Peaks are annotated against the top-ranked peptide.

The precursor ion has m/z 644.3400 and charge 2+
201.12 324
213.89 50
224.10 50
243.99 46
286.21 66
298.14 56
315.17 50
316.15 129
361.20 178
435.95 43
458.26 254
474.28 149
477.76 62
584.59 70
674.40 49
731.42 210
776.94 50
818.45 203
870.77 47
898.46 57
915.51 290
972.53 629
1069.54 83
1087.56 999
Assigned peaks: 1087.56 [y9], 972.53 [y8], 201.12 [b2], 915.51 [y7], 458.26 [y7++], 731.42 [y5], 818.45 [y6], 361.20 [y2], 474.28 [y3], 316.15 [b3], 1069.54 [y9-H2O], 477.76 [y8-H2O++], 298.14 [b3-H2O], 674.40 [y4]
Top hit: TVDGPSGK[Lactyl]LWR [leaning]
Neutral mass: 1286.665 Da

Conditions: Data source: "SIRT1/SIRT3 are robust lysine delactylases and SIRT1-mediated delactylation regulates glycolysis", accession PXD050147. Source organism: Homo sapiens. Experimental condition: strain: HepG2; material: cells; health: hepatoblastoma; genotype: SIRT1 knockout; extract: lysine lactylation peptide enrichment (pan anti-Kla). The peptides result from digestion with trypsin. Recorded with HCD fragmentation (instrument: Q Exactive HF).